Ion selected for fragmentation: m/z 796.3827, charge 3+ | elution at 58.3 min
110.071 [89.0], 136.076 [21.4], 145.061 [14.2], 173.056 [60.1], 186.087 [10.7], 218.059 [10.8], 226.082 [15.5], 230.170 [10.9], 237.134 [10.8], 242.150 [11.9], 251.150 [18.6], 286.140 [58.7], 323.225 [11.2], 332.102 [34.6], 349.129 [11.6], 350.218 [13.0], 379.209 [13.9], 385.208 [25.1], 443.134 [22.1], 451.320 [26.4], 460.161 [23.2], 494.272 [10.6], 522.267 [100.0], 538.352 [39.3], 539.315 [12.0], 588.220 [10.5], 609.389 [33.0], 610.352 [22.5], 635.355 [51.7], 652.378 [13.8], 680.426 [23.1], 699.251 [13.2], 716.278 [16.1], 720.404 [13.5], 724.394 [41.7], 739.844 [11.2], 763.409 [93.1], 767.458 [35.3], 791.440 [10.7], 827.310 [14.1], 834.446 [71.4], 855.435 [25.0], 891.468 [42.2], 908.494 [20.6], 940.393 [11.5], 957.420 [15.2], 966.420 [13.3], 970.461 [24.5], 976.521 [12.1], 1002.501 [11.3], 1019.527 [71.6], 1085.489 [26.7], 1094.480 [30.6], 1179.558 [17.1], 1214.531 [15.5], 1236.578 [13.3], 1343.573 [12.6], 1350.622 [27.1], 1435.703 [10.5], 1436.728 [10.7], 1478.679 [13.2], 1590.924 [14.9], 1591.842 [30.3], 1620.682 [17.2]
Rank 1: [+304.2071]-SFANMDDEENYSAASK[+304.2071] (confidence 99%)
Modifications: a TMTpro tag on the N-terminus and a TMTpro tag on K16; Molecular formula: C89[13C]14H157N21[15N]4O37S; Theoretical neutral mass: 2386.1244 Da; Precursor error: +0.8 ppm; Species: Rattus norvegicus; Measured neutral mass: 2386.126 Da
Interpreted peaks: y1 451.32; y2 538.35; y3 609.39; y4 680.43; y5 767.46; b2 539.32; b3 610.35; b4 724.39; b5 855.44; b6 970.46; b7 1085.49; b8 1214.53; b9 1343.57; b11 1620.68; imm Y 136.08

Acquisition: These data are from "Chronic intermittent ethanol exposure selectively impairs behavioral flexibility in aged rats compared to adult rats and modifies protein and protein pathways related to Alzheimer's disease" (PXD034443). Sample organism: Rattus norvegicus. Sample conditions: material: hippocampus; time: young adult (8 weeks old at start); tmt mix: ethanol gavage and water gavage rats; fraction: 17. Proteolytic enzyme: trypsin. Measurements were performed with Q Exactive HF as the instrument.